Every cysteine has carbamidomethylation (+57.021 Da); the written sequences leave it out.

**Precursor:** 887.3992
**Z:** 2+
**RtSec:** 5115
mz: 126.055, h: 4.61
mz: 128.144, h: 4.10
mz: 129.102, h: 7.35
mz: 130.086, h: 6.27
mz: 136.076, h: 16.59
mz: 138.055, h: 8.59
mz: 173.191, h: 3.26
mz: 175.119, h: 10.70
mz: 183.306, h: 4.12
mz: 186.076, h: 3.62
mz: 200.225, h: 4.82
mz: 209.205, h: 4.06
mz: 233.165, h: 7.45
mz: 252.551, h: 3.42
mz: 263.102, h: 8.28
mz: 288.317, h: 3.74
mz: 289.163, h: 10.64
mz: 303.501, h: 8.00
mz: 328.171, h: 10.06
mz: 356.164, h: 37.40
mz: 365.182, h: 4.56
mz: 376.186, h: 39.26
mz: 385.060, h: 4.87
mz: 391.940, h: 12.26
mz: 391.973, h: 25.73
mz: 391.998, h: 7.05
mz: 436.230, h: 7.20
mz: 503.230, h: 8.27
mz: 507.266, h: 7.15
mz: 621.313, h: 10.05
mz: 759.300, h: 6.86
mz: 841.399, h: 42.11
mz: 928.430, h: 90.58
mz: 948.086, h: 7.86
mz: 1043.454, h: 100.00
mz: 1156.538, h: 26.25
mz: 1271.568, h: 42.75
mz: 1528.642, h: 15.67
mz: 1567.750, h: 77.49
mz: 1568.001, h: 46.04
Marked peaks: 1043.454 = y(9)+, 928.430 = y(8)+, 1271.568 = y(11)+, 841.399 = y(7)+, 376.186 = LFD internal, 356.164 = b(3)+, 1156.538 = y(10)+, 136.076 = imm(Y), 175.119 = y(1)+, 289.163 = y(2)+, 328.171 = a(3)+, 621.313 = y(5)+, 263.102 = FD internal, 503.230 = b(4)+, 436.230 = y(3)+, 507.266 = y(4)+
Likeliest peptide: [Gln->pyro-Glu]-QMLFDLDSGYNAFNR
Match confidence: very high
Modifications: cyclisation to pyroglutamate on the N-terminus
Chemical formula: C79H112N20O25S
Precursor neutral mass: 1772.784 Da

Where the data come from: In terms of species, the sample is from Schistosoma mansoni. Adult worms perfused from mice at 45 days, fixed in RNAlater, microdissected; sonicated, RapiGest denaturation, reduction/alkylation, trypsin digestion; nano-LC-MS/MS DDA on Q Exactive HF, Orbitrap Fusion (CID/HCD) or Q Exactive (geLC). Conditions of this sample: material: esophageal fragment; time: adult, 45 days after mouse infection. Digestion protease: trypsin.